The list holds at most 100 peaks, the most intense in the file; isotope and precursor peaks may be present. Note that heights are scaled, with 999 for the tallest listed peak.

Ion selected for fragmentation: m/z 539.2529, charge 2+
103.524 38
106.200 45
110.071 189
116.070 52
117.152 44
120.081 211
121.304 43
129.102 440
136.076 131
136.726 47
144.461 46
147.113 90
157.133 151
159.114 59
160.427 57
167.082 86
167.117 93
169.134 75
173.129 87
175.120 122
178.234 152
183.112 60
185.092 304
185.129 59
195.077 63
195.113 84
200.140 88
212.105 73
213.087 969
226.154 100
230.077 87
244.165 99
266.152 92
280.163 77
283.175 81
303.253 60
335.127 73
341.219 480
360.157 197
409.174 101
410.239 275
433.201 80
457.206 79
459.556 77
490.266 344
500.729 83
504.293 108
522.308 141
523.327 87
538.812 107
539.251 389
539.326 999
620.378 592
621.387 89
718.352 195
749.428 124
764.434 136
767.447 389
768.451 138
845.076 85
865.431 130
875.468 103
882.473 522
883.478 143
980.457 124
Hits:
1. PDFPLS[Phospho]PPK [99%]
Elemental formula: C48H73N10O16P
Calculated mass: 1076.4944 Da
Precursor mass error: -2.9 ppm
Matched intensity: 61%
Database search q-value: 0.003
Protein: Stathmin (Stmn1, P54227)
Location: 33-41
Precursor neutral mass: 1076.491 Da
Assigned peaks: 120.081: immonium F, 129.102: y1-H2O, 147.113: y1, 167.117: internal PP-CO, 185.092: a2, 195.077: b2-H2O, 195.113: internal PP, 213.087: b2, 226.154: y2-H2O, 244.165: y2, 341.219: y3, 360.157: b3, 410.239: y4-H3PO4, 457.206: b4, 490.266: parent-H3PO4++, 523.327: y5-H3PO4, 539.251: parent++, 620.378: y6-H3PO4, 621.387: y6-H3PO4 isotope, 718.352: y6, 767.447: y7-H3PO4, 768.451: y7-H3PO4 isotope, 865.431: y7, 882.473: y8-H3PO4, 883.478: y8-H3PO4 isotope, 980.457: y8

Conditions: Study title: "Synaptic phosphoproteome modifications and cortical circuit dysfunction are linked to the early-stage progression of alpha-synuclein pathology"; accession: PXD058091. The analysed material came from Mus musculus. Sample details: strain: C57; material: sensorimotor cortex homogenate; treatment: monomeric alpha-synuclein (control); time: 3 months post-injection; extract: phosphopeptide enrichment (PolyMAC). The enzyme used for digestion was trypsin. Acquisition: HCD on Orbitrap Fusion Lumos.